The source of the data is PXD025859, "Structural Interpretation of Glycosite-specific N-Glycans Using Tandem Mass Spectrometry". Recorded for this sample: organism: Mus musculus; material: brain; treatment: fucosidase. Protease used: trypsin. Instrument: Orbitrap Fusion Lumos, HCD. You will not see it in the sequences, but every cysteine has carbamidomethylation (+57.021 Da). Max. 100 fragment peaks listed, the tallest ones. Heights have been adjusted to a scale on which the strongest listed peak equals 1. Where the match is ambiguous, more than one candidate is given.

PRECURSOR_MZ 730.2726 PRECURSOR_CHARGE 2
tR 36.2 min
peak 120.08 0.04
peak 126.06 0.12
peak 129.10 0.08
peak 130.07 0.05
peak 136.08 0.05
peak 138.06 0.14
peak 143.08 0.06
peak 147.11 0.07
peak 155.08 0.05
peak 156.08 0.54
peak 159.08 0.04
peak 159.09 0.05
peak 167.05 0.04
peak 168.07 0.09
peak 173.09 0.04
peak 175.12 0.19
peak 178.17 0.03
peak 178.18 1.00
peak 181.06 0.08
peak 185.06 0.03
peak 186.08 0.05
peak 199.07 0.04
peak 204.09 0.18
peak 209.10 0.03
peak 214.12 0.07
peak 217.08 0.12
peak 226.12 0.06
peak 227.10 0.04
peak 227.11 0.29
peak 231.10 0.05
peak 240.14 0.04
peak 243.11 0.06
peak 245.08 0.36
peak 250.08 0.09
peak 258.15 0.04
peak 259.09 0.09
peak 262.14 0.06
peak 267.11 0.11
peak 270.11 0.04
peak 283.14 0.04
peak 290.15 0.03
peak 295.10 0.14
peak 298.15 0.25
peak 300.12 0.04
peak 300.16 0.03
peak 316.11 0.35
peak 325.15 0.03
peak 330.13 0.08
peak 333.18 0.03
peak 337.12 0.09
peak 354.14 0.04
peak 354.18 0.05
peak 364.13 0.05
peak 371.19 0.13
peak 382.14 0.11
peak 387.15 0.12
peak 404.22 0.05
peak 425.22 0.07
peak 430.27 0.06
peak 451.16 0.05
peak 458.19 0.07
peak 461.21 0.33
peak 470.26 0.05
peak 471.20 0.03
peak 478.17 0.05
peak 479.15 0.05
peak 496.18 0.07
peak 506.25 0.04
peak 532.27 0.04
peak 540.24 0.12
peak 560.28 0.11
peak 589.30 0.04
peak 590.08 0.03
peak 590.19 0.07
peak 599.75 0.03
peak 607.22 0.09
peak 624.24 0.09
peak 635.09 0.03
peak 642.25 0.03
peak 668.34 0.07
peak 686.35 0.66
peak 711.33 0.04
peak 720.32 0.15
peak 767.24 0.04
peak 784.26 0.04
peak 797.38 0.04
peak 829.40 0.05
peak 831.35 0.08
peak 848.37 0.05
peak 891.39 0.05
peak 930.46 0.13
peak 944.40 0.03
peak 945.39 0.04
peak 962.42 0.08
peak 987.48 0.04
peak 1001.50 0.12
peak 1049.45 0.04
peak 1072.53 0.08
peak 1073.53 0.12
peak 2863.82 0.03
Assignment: ESNS[+79.9663]NQCVYAAH, likely, 75%; alternatively ES[+79.9663]NSNQCVYAAH, unlikely, 20%
Peak annotations (top candidate):
- 136.08: imm(Y)
- 156.08: y1
- 199.07: b2-H2O
- 209.10: y2-H2O
- 217.08: b2
- 227.11: y2
- 298.15: y3
- 461.21: y4
- 560.28: y5
- 642.25: b6-H3PO4
- 720.32: y6
- 831.35: y7-NH3
- 848.37: y7
- 945.39: y8-NH3
- 962.42: y8